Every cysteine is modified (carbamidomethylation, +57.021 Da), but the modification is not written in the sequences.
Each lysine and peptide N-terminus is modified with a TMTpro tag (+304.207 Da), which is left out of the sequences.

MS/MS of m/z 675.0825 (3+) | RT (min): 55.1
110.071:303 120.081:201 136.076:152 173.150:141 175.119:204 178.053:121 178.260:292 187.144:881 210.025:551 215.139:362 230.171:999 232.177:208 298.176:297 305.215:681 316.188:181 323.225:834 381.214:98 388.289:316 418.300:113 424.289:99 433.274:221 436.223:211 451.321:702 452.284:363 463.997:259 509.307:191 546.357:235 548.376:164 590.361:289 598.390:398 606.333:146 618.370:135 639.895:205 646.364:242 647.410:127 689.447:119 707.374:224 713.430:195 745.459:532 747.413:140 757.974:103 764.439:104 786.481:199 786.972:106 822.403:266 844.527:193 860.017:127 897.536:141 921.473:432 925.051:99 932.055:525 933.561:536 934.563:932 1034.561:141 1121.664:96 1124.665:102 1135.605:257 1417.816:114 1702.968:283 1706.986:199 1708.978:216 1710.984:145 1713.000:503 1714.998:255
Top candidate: FGHTKVFFK 99%
Elemental formula: C80[13C]21H154N16[15N]6O20; Theoretical neutral mass: 2022.2236 Da; Error: +1.0 ppm; Bonds covered: 8 of 8; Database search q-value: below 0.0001; Neutral mass: 2022.226 Da; Order taken from the database: none
Ions assigned:
110.071 → imm(H)
120.081 → imm(F)
305.215 → intact tag
424.289 → a(1)
451.321 → y(1)
452.284 → b(1)
509.307 → b(2)
590.361 → b(5)^2
598.390 → y(2)
618.370 → a(3)
639.895 → b(6)^2
646.364 → b(3)
689.447 → y(6)^2
713.430 → b(7)^2
745.459 → y(3)
747.413 → b(4)
757.974 → y(7)^2
786.481 → y(8)^2
786.972 → b(8)^2
844.527 → y(4)

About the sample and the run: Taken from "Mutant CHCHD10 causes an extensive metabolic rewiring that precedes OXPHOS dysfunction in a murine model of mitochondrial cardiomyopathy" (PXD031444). The sample under study is from Mus musculus. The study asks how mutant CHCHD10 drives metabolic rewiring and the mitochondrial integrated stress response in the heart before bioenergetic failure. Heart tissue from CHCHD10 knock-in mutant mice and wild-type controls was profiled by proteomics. Digestion: trypsin. Peptides were fragmented with HCD and the spectra were recorded on Orbitrap Fusion Lumos.